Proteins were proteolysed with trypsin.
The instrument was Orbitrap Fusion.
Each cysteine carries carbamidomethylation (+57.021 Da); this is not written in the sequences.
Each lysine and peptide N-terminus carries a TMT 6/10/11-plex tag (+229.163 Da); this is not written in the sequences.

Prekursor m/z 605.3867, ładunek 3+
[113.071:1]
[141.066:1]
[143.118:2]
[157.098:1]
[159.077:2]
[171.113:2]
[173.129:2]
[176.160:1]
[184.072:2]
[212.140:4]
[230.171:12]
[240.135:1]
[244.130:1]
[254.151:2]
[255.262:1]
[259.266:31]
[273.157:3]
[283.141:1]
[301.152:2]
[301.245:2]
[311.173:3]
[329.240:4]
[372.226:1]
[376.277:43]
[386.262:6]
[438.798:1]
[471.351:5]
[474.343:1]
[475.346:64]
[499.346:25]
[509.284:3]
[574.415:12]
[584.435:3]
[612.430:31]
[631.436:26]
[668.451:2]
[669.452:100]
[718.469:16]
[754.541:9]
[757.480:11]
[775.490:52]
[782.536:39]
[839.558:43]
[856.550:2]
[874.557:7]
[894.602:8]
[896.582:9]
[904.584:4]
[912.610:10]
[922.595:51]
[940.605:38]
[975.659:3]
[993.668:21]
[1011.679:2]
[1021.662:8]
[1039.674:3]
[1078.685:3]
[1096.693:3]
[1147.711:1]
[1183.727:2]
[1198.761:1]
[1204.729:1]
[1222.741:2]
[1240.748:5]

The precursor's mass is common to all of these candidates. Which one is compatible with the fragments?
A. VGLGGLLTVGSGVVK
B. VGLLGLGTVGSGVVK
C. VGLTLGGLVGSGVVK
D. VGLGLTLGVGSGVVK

B

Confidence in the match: near certain
Annotated peaks: internal-GT-H2O at 141.066 | internal-GL-CO at 143.118 | internal-VG at 157.098 | internal-GT at 159.077 | internal-GL at 171.113 | cleaved tag at 230.171 | internal-VGS at 244.130 | internal-VGSG at 301.152 | a1 at 301.245 | b1 at 329.240 | y1 at 376.277 | b2 at 386.262 | a3 at 471.351 | y2 at 475.346 | b3 at 499.346 | y3 at 574.415 | a4 at 584.435 | b4 at 612.430 | y4 at 631.436 | b5 at 669.452 | y5 at 718.469 | a6 at 754.541 | y6-H2O at 757.480 | y6 at 775.490 | b6 at 782.536 | b7 at 839.558 | y7-H2O at 856.550 | y7 at 874.557 | a8 at 912.610 | b8-H2O at 922.595 | b8 at 940.605 | a9 at 1011.679 | b9-H2O at 1021.662 | b9 at 1039.674 | b10-H2O at 1078.685 | b10 at 1096.693 | b11 at 1183.727 | b12-H2O at 1222.741 | b12 at 1240.748